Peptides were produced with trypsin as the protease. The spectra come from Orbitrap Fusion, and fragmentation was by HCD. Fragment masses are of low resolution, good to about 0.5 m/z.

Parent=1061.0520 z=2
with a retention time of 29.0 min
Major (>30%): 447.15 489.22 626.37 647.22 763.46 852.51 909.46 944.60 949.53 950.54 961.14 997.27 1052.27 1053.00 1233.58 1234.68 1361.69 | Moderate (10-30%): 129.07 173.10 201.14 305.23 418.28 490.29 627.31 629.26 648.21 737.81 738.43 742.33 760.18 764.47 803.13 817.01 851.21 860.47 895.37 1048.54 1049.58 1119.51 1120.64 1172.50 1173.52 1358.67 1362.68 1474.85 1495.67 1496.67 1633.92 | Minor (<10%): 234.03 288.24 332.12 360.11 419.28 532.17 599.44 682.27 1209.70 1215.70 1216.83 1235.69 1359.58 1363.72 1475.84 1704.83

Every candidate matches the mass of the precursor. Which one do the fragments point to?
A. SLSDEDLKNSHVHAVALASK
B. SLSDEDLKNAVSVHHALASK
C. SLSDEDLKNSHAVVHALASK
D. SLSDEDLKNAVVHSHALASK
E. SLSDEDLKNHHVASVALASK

Option: B; peptide: SLSDEDLKNAVSVHHALASK. Matching b and y ions: 20 for A, 26 for B, 22 for C, 24 for D and 19 for E.

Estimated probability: 0.99
What each peak is:
ion	m/z
y1-H2O	129.07
a2	173.10
b2	201.14
y2	234.03
y3	305.23
y4	418.28
y4+i	419.28
y5	489.22
y5+i	490.29
b5	532.17
y6	626.37
y6+i	627.31
b6-H2O	629.26
b6	647.22
b6+i	648.21
y14²⁺	737.81
b7-H2O	742.33
b7	760.18
y7	763.46
y7+i	764.47
b15²⁺	817.01
b16²⁺	852.51
b18²⁺	944.60
y9	949.53
y9+i	950.54
y18²⁺	961.14
y10	1048.54
precursor-H2O²⁺	1052.27
precursor-NH3²⁺	1053.00
y11	1119.51
y11+i	1120.64
b11	1172.50
b11+i	1173.52
y12-H2O	1215.70
y12-H2O+i	1216.83
y12	1233.58
y12+i	1234.68
b13	1358.67
b13+i	1359.58
y13	1361.69
y13+i	1362.68
y14	1474.85
y14+i	1475.84
b14	1495.67
b14+i	1496.67